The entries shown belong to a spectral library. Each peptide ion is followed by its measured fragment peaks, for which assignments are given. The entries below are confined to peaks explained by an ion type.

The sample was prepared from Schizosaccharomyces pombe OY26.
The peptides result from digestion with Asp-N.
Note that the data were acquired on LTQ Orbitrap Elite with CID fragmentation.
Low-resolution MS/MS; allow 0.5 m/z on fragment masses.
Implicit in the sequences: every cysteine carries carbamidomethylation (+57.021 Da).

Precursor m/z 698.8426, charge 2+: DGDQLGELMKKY
287.96 111 b3
310.10 217 y2
416.04 93 b4
438.23 155 y3
512.22 108 b5-NH3
529.17 107 b5
569.21 141 y4
641.31 999 y11(2+)
664.35 101 y5-H2O
715.26 73 b7
810.28 86 b8-H2O
811.32 137 y6
828.34 105 b8
868.38 519 y7
869.56 327 y7 M+1
959.33 170 b9
960.45 71 b9 M+1
981.45 129 y8
Conf.: very strong, 99%

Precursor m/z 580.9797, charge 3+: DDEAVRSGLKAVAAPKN
358.24 465 y3
360.09 149 b3
429.27 133 y4
431.16 232 b4
500.30 457 y5
504.50 435 y15(3+)
528.51 143 y11(2+)
530.19 141 b5
599.36 321 y6
656.04 170 y13(2+)
656.94 226 b13(2+)
670.50 506 y7
671.41 242 y7 M+1
686.39 265 b6
692.46 999 b14(2+)
804.91 427 b16(2+)
943.44 639 b9
944.46 317 b9 M+1
Conf.: very strong, 99%

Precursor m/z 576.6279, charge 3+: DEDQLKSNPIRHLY
245.02 128 b2
295.11 105 y2
399.77 186 y6(2+) or b7-H2O(2+)
538.45 737 y13(3+)
588.34 162 y4
601.35 125 b5
620.97 181 y10(2+)
685.13 251 y11(2+)
701.47 86 y5
742.69 999 y12(2+)
774.20 506 b13(2+)
798.44 264 y6
799.58 155 y6 M+1
930.47 75 b8
Conf.: very strong, 99%